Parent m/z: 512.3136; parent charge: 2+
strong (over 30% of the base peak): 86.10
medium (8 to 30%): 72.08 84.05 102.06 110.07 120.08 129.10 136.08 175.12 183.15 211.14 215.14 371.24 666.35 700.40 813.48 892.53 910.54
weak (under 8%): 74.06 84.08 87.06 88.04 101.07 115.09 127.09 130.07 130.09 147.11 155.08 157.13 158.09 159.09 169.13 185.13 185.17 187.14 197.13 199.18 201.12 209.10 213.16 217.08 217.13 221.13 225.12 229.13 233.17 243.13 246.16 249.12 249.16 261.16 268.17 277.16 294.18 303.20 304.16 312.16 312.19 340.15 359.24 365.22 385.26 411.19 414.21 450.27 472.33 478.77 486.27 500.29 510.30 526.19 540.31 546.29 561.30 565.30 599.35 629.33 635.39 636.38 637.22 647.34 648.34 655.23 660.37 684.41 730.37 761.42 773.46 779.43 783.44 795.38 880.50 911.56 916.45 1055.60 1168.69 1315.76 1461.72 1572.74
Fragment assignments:
y1 +R 175.12
y3 +PV 371.24
y4 +D 486.27
y5 +L 599.35
y6 +T 700.40
y7 +L 813.48
y8 +P 910.54
b2 +LP 211.14
y1-NH3 158.09
y8-H2O 892.53
a2 183.15
PV-CO internal 169.13
LT-CO internal 187.14
PV internal 197.13
LT internal 215.14
PLT-H2O internal 294.18
DPV internal 312.16
PLT internal 312.19
PLTLD internal 540.31
Imm-V 72.08
Imm-T 74.06
Imm-L/I 86.10
Imm-D 88.04
Best hit: LPLTLDPVR
Confidence: 99%
Modifications: none
Elemental formula: C47H82N12O13
Precursor mass error: +0.2 ppm
Explained intensity: 49%
Backbone bonds with an ion: 7 of 8
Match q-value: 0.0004
Order not shown by the fragments: P7-V8

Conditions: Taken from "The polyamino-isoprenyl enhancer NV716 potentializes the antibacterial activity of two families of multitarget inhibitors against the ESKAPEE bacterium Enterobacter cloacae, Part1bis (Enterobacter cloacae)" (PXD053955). The sample material stems from Enterobacter cloacae. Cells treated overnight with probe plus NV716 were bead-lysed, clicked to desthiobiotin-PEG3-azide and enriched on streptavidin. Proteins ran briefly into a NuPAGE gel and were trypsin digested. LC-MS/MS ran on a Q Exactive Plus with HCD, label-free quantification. Recorded for this sample: strain: ATCC 23355; material: cell lysate; extract: streptavidin enrichment of click-labelled proteins. Proteolysis: trypsin. Spectra from Q Exactive Plus. Peaks come from MaxQuant's processed lists, in which most multiply charged fragments are given as 1+.